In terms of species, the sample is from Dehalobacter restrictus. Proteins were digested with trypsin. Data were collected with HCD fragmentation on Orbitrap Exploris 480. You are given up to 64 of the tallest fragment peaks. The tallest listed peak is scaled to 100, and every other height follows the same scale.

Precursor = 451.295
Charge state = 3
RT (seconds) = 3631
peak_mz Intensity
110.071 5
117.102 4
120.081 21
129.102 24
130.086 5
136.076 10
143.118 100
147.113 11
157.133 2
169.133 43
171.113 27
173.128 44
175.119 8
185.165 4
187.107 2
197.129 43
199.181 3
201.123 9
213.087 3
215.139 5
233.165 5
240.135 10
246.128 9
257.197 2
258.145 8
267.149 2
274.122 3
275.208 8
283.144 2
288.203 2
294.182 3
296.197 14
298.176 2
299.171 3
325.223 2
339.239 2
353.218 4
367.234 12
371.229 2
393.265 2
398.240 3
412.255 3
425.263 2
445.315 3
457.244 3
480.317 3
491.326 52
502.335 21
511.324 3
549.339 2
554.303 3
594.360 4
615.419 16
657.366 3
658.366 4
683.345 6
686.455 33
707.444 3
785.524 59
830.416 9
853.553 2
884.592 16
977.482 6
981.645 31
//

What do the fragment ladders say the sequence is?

Given a precursor m/z of 451.295 and a charge of 3+, the neutral mass equals 1350.863 Da.

y fragments, read from the C-terminus, starting with one water and one proton (19.018):
y1 147.113: +128.095 = K
y2 275.208: +128.095 = K
y4 445.315: +170.107 = a gap that may be A + V, or G + L/I (this step gives no order)
y5 502.335: +57.020 = G
y6 615.419: +113.084 = L/I
y7 686.455: +71.036 = A
y8 785.524: +99.069 = V
y9 884.592: +99.068 = V
y10 981.645: +97.053 = P
MH+ - last y ion: 370.23 = an unassigned stretch

b series, N-terminal end first, starting from the mass of a proton (1.007):
b2 171.113: +170.106 = a gap that may be A + V, or G + L/I (this step gives no order)
b3 258.145: +87.032 = S
b4 371.229: +113.084 = L/I

Together the steps give (170.106 Da)SLPVVALG(170.107 Da)KK, with each open stretch written as its mass. L is written for L/I.

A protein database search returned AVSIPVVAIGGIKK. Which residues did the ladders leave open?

- AV: calculated 170.106, observed 170.106
- GI: calculated 170.106, observed 170.107
Peptide mass: 1350.860 Da (calculated).

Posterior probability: 0.99
Marked peaks:
- 129.102: y1-18
- 130.086: y1-17
- 143.118: a2
- 147.113: y1
- 169.133: internal PV-28
- 171.113: b2
- 173.128: internal SI-28
- 187.107: internal VS
- 197.129: internal PV
- 201.123: internal SI
- 240.135: b3-18
- 257.197: y2-18
- 258.145: b3
- 275.208: y2
- 296.197: internal PVV
- 298.176: internal SIP
- 299.171: internal AIGG
- 353.218: b4-18
- 367.234: internal PVVA
- 371.229: b4
- 393.265: y8^2
- 445.315: y4
- 480.317: internal PVVAI
- 491.326: y10^2
- 502.335: y5
- 549.339: b6-18
- 615.419: y6
- 686.455: y7
- 785.524: y8
- 884.592: y9
- 981.645: y10